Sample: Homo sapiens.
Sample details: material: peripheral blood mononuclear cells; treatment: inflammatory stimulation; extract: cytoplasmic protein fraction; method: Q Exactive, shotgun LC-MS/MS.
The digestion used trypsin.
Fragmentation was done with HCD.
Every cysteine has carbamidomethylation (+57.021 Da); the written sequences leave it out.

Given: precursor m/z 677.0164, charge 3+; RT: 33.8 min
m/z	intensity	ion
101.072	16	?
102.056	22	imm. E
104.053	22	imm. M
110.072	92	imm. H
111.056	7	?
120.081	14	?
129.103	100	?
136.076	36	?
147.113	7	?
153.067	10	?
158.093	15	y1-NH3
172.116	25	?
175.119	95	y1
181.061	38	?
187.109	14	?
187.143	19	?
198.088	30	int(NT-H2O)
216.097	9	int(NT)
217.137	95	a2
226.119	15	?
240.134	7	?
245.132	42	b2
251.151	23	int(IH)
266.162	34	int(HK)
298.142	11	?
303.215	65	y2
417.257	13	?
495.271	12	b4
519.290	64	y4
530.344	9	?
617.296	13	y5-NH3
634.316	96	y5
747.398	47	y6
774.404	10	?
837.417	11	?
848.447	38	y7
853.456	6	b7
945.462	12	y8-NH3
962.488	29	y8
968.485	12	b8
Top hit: MLIHKTEDVNTLDSEKR, very strong, 99%
Precursor mass error: -1.8 ppm
Measured neutral mass: 2028.027 Da